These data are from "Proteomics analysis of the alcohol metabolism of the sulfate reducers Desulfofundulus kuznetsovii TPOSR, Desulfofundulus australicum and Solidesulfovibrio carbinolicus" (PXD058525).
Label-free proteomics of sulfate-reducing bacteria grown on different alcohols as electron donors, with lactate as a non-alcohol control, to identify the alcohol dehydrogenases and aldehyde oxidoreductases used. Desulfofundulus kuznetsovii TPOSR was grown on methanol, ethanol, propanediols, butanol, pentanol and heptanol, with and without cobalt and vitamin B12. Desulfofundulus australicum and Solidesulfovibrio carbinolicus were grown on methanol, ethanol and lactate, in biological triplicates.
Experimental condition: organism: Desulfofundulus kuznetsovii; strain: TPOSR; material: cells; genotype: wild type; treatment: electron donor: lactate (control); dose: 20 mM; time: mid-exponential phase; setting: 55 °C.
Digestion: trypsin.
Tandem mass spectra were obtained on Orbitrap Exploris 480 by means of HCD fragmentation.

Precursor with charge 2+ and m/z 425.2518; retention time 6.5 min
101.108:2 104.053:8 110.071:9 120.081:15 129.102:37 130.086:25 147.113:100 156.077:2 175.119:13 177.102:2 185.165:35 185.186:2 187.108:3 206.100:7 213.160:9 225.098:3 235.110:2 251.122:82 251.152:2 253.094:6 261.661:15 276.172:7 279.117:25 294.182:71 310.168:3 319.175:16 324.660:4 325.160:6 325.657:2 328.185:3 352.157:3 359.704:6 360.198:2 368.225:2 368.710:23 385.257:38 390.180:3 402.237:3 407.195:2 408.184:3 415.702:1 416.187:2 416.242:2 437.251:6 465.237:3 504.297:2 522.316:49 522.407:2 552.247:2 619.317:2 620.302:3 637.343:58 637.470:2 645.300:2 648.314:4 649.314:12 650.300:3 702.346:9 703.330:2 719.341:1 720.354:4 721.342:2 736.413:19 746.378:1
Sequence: IVDHPLR
Chance of being right: 95%
Modified residues: none
Intensity explained: 37%
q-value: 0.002
Observed mass: 848.489 Da
Assigned peaks: 637.343 y5; 522.316 y4; 385.257 y3; 185.165 a2; 368.710 y6++; 736.413 y6; 319.175 y5++; 261.661 y4++; 175.119 y1; 110.071 Imm-H; 213.160 b2; 359.704 y6-H2O++; 310.168 y5-H2O++; 328.185 b3; 416.242 prec-H2O++; 360.198 y6-NH3++